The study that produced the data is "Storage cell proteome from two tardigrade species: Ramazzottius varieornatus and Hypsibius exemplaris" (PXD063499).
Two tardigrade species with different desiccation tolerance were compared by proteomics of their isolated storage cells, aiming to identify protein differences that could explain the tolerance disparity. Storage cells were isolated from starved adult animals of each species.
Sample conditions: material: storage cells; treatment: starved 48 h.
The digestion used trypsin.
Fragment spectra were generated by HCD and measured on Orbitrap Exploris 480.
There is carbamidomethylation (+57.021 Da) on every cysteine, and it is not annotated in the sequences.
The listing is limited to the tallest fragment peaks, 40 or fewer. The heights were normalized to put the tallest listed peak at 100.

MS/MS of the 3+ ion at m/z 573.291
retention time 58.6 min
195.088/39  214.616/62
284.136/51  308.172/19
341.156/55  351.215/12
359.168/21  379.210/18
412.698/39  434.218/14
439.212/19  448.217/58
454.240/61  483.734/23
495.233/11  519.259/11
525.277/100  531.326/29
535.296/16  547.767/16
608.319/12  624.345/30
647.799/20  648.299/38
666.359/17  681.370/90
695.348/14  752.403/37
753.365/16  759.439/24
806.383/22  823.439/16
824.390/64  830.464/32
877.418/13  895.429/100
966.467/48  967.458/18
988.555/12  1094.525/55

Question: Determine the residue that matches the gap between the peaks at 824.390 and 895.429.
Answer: The spacing comes out at 71.039. That corresponds to alanine (A), residue mass 71.037.

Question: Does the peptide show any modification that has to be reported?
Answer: No modification to report.

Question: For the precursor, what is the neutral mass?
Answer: Subtract 1.00728 from the m/z and multiply the result by 3: 1716.851 Da.

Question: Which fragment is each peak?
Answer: 284.14 (y2 +HQ), 341.16 (y3 +G), 454.24 (y4 +L), 525.28 (y5 +A), 624.35 (y6 +V), 681.37 (y7 +G), 752.40 (y8 +A), 823.44 (y9 +A), 495.23 (b6), 608.32 (b7 +L), 695.35 (b8 +S), 824.39 (b9 +E), 412.70 (b9++), 895.43 (b10 +A), 448.22 (b10++), 966.47 (b11 +A), 483.73 (b11++), 519.26 (b12++ +A), 1094.53 (b13 +G), 547.77 (b13++), 806.38 (b9-H2O), 877.42 (b10-H2O), 439.21 (b10-H2O++), 195.09 (int(GH)), 308.17 (int(LGH)), 379.21 (int(ALGH))

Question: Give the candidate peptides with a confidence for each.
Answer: AAGGHTLSEAAAGVALGHQ (0.99)

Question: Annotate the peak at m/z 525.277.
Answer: The identity of the m/z 525.277 peak is y5: the last 5 residues (ALGHQ), charge 1+.

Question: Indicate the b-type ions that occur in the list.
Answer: b6, b7, b8, b9, b10, b11, b12 and b13.